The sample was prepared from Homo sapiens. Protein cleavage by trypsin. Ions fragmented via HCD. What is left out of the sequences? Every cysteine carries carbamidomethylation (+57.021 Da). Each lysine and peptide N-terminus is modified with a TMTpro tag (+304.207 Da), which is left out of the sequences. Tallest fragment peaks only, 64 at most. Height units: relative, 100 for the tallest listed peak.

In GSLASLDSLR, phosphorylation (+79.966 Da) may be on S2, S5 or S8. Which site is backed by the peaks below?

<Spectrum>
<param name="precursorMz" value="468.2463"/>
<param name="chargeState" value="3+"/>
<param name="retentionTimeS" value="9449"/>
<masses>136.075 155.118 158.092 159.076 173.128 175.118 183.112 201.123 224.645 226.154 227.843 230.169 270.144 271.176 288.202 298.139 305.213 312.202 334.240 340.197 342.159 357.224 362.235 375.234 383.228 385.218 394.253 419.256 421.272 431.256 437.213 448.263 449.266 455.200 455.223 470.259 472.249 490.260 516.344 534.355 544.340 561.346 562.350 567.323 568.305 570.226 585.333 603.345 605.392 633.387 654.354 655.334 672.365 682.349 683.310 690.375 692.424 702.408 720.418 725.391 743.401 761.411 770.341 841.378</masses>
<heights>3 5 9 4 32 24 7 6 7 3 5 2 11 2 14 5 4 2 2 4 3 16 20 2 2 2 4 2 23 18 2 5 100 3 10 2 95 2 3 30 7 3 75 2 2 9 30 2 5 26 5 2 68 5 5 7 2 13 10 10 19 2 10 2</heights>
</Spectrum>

The ions y4+ at 570.226, y5+ at 683.310 and b5+ at 720.418 fit S8 and not S5. Looking at b2+ at 449.266, b3+ at 562.350 and b4+ at 633.387, the match is with S8, not with S2. The modification is on S8: GSLASLDS(+79.97)LR.

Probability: 0.99
What each peak is:
mz,ion
449.266,b2+
472.249,y4-H3PO4+
562.350,b3+
672.365,y6-H3PO4+
173.128,internal SL-CO
585.333,y5-H3PO4+
534.355,a3+
633.387,b4+
175.118,y1+
421.272,a2+
362.235,b1+
743.401,y7-H3PO4+
431.256,b2-H2O+
357.224,y3-H3PO4+
288.202,y2+
702.408,b5-H2O+
720.418,b5+
770.341,y6+
570.226,y4+
158.092,y1-NH3+
544.340,b3-H2O+
183.112,internal SL-H2O
201.123,internal SL
683.310,y5+
605.392,a4+
159.076,internal AS
305.213,intact tag
455.200,y3+
342.159,y5++
841.378,y7+
692.424,a5+
271.176,y2-NH3+
334.240,a1+